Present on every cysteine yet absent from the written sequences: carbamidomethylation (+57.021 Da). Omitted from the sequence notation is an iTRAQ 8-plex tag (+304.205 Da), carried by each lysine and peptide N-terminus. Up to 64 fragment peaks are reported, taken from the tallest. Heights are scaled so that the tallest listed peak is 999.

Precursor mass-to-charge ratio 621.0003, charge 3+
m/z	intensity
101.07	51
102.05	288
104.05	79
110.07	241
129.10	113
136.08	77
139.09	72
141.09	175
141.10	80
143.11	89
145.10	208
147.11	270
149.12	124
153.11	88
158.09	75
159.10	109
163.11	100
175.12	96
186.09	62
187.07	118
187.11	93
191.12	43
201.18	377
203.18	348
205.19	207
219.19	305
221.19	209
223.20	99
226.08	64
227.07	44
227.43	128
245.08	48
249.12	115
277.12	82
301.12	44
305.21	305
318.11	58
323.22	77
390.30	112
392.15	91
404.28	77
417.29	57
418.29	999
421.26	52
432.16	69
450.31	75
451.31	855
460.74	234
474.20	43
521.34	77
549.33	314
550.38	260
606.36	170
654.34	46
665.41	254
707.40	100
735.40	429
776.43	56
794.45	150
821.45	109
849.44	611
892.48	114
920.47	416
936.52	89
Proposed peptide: IMGENAFEDVK (confidence 0.99)
Modifications: only the fixed ones; Precursor error: -6.5 ppm; Share of listed intensity explained: 51%; Bond coverage: 10 of 10; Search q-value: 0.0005; Order not shown by the fragments: none
Fragment matches: immonium E 102.05, immonium M 104.05, internal NA-CO 158.09, internal NA 186.09, internal GE 187.07, internal ED 245.08, internal MGE 318.11, a1 390.30, b1 418.29, y1 451.31, a2 521.34, b2 549.33, y2 550.38, b3 606.36, y3 665.41, a4 707.40, b4 735.40, y4-H2O 776.43, y4 794.45, b5 849.44, a6 892.48, b6 920.47

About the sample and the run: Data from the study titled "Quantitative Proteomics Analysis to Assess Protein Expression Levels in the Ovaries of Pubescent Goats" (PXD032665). This sample is of Capra hircus origin. Conditions of this sample: strain: Anhui white goat; material: ovary; itraq mix: prepubertal and pubertal ovaries. Protease used: trypsin. Instrument: Q Exactive HF.